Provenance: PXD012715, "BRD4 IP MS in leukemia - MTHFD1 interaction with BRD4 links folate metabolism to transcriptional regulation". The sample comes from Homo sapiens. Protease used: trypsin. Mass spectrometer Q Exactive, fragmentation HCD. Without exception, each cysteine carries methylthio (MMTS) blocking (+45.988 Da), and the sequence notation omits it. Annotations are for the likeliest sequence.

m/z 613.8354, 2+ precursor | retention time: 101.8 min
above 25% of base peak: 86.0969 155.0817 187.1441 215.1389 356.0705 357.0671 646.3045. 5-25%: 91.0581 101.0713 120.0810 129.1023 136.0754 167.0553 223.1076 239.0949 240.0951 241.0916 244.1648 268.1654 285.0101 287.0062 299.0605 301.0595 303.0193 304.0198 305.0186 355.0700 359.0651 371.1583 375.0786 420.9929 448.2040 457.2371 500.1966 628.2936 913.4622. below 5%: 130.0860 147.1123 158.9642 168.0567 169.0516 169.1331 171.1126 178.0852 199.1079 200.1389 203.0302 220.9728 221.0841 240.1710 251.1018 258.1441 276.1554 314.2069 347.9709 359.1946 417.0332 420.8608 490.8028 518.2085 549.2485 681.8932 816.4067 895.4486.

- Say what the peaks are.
  147.1123 (y1), 276.1554 (y2), 448.2040 (y4), 549.2485 (y5), 646.3045 (y6), 816.4067 (y8), 913.4622 (y9), 457.2371 (y9²⁺), 215.1389 (b2), 314.2069 (b3), 129.1023 (y1-H2O), 130.0860 (y1-NH3), 258.1441 (y2-H2O), 628.2936 (y6-H2O), 895.4486 (y9-H2O), 187.1441 (a2), 155.0817 (PG internal), 171.1126 (GI internal), 199.1079 (PT internal), 268.1654 (PGI internal), 371.1583 (PTGD internal), 500.1966 (PTGDE internal), 86.0969 (imm. L/I)

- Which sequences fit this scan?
  TLVPGIPTGDEK [secure]

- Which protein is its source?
  Zinc finger protein 638 (ZNF638, Q14966), residues 1282 to 1293.

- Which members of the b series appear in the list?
  b2 and b3.

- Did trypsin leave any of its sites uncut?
  There are none.